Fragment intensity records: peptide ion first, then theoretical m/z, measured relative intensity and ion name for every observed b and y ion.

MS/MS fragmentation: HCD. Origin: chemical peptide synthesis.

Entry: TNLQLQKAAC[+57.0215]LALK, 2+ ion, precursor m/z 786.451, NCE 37
peak(216.098, 100) = b2
peak(329.182, 37) = b3
peak(147.113, 32) = y1
peak(746.423, 28) = y7
peak(260.197, 24) = y2
peak(874.518, 22) = y8
peak(675.386, 19) = y6
peak(457.241, 18) = b4
peak(1115.661, 18) = y10
peak(1002.576, 14) = y9
peak(331.234, 13) = y3
peak(604.349, 11) = y5
peak(570.325, 8) = b5
peak(444.318, 6) = y4
peak(698.383, 6) = b6
peak(968.552, 6) = b9
peak(1243.719, 6) = y11
peak(678.905, 5) = y12^2
peak(622.363, 4) = y11^2
peak(897.515, 4) = b8
peak(1128.583, 4) = b10
peak(564.795, 2) = b10^2
peak(449.261, 1) = b8^2
peak(1356.803, 1) = y12

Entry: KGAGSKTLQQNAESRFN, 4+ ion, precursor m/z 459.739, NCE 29
peak(523.262, 100) = y4
peak(652.305, 73) = y5
peak(557.304, 38) = b11^2
peak(372.224, 20) = b8^2
peak(500.283, 20) = b10^2
peak(436.253, 19) = b9^2
peak(133.061, 16) = y1
peak(592.823, 14) = b12^2
peak(723.342, 14) = y6
peak(401.214, 6) = b5
peak(371.872, 5) = b11^3
peak(395.551, 5) = b12^3
peak(529.309, 5) = b6
peak(280.129, 4) = y2
peak(291.171, 4) = b9^3
peak(508.258, 4) = y13^3
peak(837.385, 4) = y7
peak(314.182, 3) = b4
peak(333.858, 3) = b10^3
peak(265.158, 2) = b6^2
peak(315.682, 2) = b7^2
peak(419.196, 2) = y7^2
peak(519.609, 2) = b15^3
peak(743.441, 2) = b8

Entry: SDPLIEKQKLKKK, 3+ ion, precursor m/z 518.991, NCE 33
peak(676.953, 100) = y11^2
peak(571.885, 45) = y9^2
peak(203.066, 31) = b2
peak(628.427, 31) = y10^2
peak(515.343, 8) = y8^2
peak(147.113, 6) = y1
peak(275.208, 6) = y2
peak(450.821, 6) = y7^2
peak(300.119, 3) = b3
peak(403.303, 3) = y3
peak(516.387, 3) = y4
peak(644.482, 3) = y5
peak(734.466, 3) = y12^2
peak(772.540, 3) = y6
peak(1029.678, 3) = y8
peak(413.203, 2) = b4
peak(900.635, 2) = y7
peak(1142.762, 2) = y9

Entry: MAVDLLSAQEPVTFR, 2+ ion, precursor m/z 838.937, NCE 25
peak(1034.526, 100) = y9
peak(1147.611, 43) = y10
peak(876.457, 39) = y7
peak(619.356, 38) = y5
peak(947.495, 38) = y8
peak(748.399, 24) = y6
peak(530.264, 21) = b5
peak(643.348, 19) = b6
peak(1375.722, 15) = y12
peak(417.180, 14) = b4
peak(203.085, 12) = b2
peak(423.235, 9) = y3
peak(1058.519, 9) = b10
peak(1260.695, 9) = y11
peak(730.380, 7) = b7
peak(302.153, 6) = b3
peak(801.417, 6) = b8
peak(929.476, 6) = b9
peak(322.187, 5) = y2
peak(175.119, 4) = y1
peak(737.899, 3) = y13^2
peak(1474.790, 3) = y13
peak(1254.640, 2) = b12
peak(522.303, 1) = y4

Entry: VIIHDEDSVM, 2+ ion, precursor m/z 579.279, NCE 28
peak(150.058, 100) = y1
peak(909.431, 76) = b8
peak(1008.500, 25) = b9
peak(822.399, 17) = b7
peak(249.127, 12) = y2
peak(455.219, 10) = b8^2
peak(463.303, 6) = b4
peak(707.372, 6) = b6
peak(213.160, 5) = b2
peak(578.330, 4) = b5
peak(945.398, 4) = y8
peak(411.703, 2) = b7^2

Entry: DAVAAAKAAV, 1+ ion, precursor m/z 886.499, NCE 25
peak(698.383, 100) = b8
peak(769.420, 79) = b9
peak(499.251, 66) = b6
peak(428.214, 49) = b5
peak(388.255, 32) = y4
peak(459.293, 19) = y5
peak(357.177, 17) = b4
peak(627.346, 17) = b7
peak(530.330, 11) = y6
peak(601.367, 10) = y7
peak(286.140, 9) = b3
peak(771.472, 5) = y9
peak(700.435, 3) = y8
peak(187.071, 1) = b2

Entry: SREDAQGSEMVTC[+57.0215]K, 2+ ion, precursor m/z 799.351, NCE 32
peak(408.191, 100) = y3
peak(307.143, 97) = y2
peak(960.402, 93) = b9
peak(1091.442, 73) = b10
peak(1190.511, 66) = b11
peak(488.210, 38) = b4
peak(1291.558, 37) = b12
peak(147.113, 28) = y1
peak(507.260, 25) = y4
peak(687.306, 20) = b6
peak(480.704, 14) = b9^2
peak(1110.492, 13) = y10
peak(638.300, 12) = y5
peak(646.283, 11) = b12^2
peak(831.359, 11) = b8
peak(911.396, 11) = y8
peak(546.225, 9) = b10^2
peak(744.327, 9) = b7
peak(767.343, 9) = y6
peak(1451.589, 7) = b13
peak(244.140, 4) = b2
peak(373.183, 3) = b3
peak(854.375, 3) = y7
peak(1039.455, 3) = y9

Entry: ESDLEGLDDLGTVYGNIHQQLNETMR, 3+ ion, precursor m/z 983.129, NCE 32
peak(1156.553, 100) = y9
peak(332.109, 84) = b3
peak(1019.494, 74) = y8
peak(930.955, 69) = y16^2
peak(1603.765, 63) = y13
peak(1440.701, 61) = y12
peak(802.386, 55) = y13^2
peak(891.435, 55) = y7
peak(1187.576, 48) = y21^2
peak(1102.524, 46) = y19^2
peak(650.293, 33) = y5
peak(763.377, 32) = y6
peak(987.497, 32) = y17^2
peak(720.854, 29) = y12^2
peak(851.920, 26) = y14^2
peak(407.207, 25) = y3
peak(578.780, 25) = y9^2
peak(1269.637, 24) = y10
peak(175.119, 22) = y1
peak(445.193, 20) = b4
peak(536.250, 18) = y4
peak(902.444, 18) = y15^2
peak(1045.010, 17) = y18^2
peak(1702.833, 15) = y14
peak(1383.680, 12) = y11
peak(306.159, 10) = y2
peak(574.235, 10) = b5
peak(1860.902, 10) = y16
peak(692.344, 9) = y11^2
peak(1252.098, 9) = y22^2
peak(631.257, 7) = b6
peak(1159.066, 7) = y20^2
peak(744.341, 6) = b7
peak(974.395, 6) = b9
peak(217.082, 5) = b2
peak(635.322, 4) = y10^2
peak(1308.640, 4) = y23^2
peak(1803.881, 3) = y15

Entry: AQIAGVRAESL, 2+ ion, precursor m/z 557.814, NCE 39
peak(200.103, 100) = b2
peak(802.442, 80) = y8
peak(915.526, 57) = y9
peak(731.405, 37) = y7
peak(313.187, 10) = b3
peak(219.134, 6) = y2
peak(575.315, 6) = y5
peak(132.102, 5) = y1
peak(384.230, 4) = b8^2
peak(674.383, 4) = y6
peak(896.495, 3) = b9
peak(696.415, 1) = b7

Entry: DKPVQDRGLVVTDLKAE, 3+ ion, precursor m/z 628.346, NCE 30
peak(820.454, 100) = y15^2
peak(712.381, 24) = b13^2
peak(244.129, 22) = b2
peak(460.277, 18) = y4
peak(347.193, 17) = y3
peak(219.098, 13) = y2
peak(554.809, 11) = b10^2
peak(676.351, 11) = y6
peak(722.394, 8) = y13^2
peak(768.923, 8) = b14^2
peak(771.928, 7) = y14^2
peak(575.304, 6) = y5
peak(604.343, 6) = b11^2
peak(654.867, 6) = b12^2
peak(775.420, 6) = y7
peak(505.275, 4) = b9^2
peak(148.060, 3) = y1
peak(658.364, 3) = y12^2
peak(832.970, 2) = b15^2
peak(896.458, 2) = b8
peak(1108.611, 2) = b10
peak(1423.754, 2) = b13

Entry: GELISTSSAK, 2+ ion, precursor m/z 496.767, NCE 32
peak(580.294, 100) = y6
peak(693.378, 53) = y7
peak(187.071, 44) = b2
peak(300.155, 37) = b3
peak(806.462, 24) = y8
peak(493.262, 11) = y5
peak(392.214, 8) = y4
peak(305.182, 6) = y3
peak(147.113, 4) = y1
peak(218.150, 4) = y2
peak(413.239, 2) = b4

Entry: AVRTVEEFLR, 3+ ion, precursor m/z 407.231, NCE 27
peak(564.314, 100) = y4
peak(435.271, 96) = y3
peak(525.291, 76) = y8^2
peak(527.330, 70) = b5
peak(693.357, 55) = y5
peak(656.373, 48) = b6
peak(288.203, 45) = y2
peak(175.119, 44) = y1
peak(574.825, 42) = y9^2
peak(428.262, 30) = b4
peak(785.415, 20) = b7
peak(171.113, 11) = b2
peak(218.139, 10) = y3^2
peak(327.214, 9) = b3
peak(328.690, 6) = b6^2
peak(214.634, 5) = b4^2
peak(264.169, 4) = b5^2
peak(393.211, 2) = b7^2
peak(792.425, 1) = y6
peak(893.473, 1) = y7
peak(932.484, 1) = b8